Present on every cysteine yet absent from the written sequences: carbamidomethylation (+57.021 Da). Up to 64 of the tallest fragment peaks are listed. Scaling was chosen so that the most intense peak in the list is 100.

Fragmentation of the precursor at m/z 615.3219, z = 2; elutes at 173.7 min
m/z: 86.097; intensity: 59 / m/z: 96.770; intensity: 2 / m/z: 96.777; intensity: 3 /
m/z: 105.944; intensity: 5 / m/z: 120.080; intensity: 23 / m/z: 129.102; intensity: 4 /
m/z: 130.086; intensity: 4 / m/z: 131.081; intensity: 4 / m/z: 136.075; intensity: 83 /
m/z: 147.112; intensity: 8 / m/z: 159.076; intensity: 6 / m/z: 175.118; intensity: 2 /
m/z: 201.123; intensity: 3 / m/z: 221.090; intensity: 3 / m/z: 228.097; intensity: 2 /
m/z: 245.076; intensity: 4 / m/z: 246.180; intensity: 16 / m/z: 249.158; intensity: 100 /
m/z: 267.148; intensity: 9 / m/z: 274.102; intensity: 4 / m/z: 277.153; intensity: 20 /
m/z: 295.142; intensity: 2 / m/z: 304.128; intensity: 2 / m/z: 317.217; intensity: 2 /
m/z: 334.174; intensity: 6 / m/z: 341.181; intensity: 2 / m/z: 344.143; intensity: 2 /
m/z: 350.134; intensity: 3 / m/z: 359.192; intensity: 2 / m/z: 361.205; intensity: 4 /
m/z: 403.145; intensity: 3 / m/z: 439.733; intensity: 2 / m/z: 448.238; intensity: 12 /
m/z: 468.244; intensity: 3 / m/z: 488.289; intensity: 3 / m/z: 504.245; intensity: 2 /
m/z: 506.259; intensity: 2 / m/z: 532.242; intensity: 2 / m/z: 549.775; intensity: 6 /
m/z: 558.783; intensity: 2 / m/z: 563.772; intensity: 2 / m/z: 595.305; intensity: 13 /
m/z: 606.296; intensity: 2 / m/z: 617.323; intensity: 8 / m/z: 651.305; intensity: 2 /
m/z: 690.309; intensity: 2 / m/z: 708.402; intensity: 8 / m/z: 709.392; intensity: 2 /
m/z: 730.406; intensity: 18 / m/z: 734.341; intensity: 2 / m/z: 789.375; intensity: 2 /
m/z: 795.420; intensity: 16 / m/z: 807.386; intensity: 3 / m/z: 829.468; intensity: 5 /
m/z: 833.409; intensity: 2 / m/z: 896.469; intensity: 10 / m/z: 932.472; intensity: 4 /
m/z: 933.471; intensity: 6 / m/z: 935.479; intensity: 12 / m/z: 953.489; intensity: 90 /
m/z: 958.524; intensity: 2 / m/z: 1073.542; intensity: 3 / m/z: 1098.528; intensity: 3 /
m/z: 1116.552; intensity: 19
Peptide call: LYGTSLFSDVK
Assignment confidence: 99%
Chemical formula: C57H88N12O18
Precursor error: -3.8 ppm
Matched intensity: 80%
Bond coverage: 9 of 10
Observed mass: 1228.629 Da
Residues whose order the peaks leave open: S5-L6
Matched peaks:
86.097: L/I immonium
120.080: F immonium
129.102: y1-18
130.086: y1-17
136.075: Y immonium
147.112: y1
201.123: int(SL)
221.090: int(YG)
246.180: y2
249.158: a2
277.153: b2
334.174: b3
350.134: int(FSD)
359.192: int(GTSL)
361.205: y3
439.733: y8-18(2+)
448.238: y4
468.244: y9-18(2+)
504.245: b5-18
549.775: y10-18(2+)
558.783: y10(2+)
595.305: y5
617.323: b6-18
795.420: y7
896.469: y8
935.479: y9-18
953.489: y9
1116.552: y10
Another precursor seems to contribute: SADEVIEALER [z=2] - b2 159.076, y1 175.118, b3 274.102, b4 403.145, y6 730.406, y7 829.468, y9 1073.542

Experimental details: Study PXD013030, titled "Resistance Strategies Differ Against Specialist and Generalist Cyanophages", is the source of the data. Conditions of this sample: organism: Synechococcus; treatment: cyanophage infection. Digest: trypsin. Spectra from Q Exactive, fragmentation method HCD.